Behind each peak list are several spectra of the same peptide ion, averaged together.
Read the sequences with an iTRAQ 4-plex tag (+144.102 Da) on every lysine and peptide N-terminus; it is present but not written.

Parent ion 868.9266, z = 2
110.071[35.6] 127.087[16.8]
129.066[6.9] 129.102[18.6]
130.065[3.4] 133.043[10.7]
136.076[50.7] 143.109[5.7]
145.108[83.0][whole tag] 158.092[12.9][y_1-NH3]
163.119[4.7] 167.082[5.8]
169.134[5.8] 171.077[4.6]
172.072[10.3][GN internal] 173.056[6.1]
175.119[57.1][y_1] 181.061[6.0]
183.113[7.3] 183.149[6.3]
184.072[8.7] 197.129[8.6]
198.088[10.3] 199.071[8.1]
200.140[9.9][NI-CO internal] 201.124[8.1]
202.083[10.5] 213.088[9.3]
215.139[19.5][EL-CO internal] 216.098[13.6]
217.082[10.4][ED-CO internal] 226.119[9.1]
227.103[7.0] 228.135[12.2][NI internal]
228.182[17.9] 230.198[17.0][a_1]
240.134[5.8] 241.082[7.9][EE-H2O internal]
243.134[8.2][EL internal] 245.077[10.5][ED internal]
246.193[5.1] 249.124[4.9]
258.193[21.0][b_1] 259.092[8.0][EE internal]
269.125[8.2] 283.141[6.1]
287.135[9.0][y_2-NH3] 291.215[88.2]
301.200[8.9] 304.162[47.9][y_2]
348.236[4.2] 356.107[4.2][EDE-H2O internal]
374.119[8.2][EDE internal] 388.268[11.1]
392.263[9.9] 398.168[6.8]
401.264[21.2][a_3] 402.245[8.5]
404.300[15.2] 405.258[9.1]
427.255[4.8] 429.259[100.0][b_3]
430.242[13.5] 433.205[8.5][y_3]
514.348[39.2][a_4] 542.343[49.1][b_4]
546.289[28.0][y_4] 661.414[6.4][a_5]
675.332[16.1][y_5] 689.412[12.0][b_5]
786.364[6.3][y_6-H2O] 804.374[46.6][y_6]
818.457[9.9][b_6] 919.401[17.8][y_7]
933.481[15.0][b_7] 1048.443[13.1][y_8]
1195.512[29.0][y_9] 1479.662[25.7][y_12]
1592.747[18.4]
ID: IGNIFEDEELEER
Reliability: 0.99
Also possible: none in contention
Chemical formula: C72[13C]3H117N18[15N]O28 | Matched intensity: 60% | Bond coverage: 11 of 12

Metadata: The specimen is from Plasmodium falciparum. Spectra were acquired by HCD fragmentation.